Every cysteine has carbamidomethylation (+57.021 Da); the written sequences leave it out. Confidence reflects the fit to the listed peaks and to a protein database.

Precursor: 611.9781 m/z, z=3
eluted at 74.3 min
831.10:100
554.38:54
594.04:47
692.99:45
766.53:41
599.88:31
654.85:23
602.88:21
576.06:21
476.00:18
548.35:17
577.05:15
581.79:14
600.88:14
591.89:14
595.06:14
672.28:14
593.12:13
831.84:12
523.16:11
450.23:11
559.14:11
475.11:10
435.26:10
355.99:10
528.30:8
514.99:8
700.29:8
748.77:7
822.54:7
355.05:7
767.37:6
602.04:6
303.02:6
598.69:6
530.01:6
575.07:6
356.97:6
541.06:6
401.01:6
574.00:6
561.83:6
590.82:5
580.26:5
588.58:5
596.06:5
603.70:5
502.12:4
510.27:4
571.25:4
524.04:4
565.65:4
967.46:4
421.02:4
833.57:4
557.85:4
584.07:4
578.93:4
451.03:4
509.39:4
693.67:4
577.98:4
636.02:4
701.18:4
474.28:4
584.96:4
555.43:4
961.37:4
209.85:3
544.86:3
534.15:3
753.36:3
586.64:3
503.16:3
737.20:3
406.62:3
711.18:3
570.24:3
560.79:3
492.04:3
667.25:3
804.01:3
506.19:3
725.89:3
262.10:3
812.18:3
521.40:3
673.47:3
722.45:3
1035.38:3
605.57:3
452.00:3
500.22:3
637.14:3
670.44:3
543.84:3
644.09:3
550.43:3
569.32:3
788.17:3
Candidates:
  [Acetyl]-MEFWGLEVKPNQSVK - very strong, 99%
PTMs: acetylation on the N-terminus
Peak identities:
303.02 → b2
450.23 → y8^2+ or b3
514.99 → y9^2+
554.38 → y14^3+
581.79 → b9^2+
599.88 → y11^2+
672.28 → y6
673.47 → y6 isotope
692.99 → y12^2+
766.53 → y13^2+
831.10 → y14^2+

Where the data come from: The peptides come from proteins digested with trypsin. How were the ions fragmented? By CID. Fragment masses are of low resolution, good to about 0.5 m/z.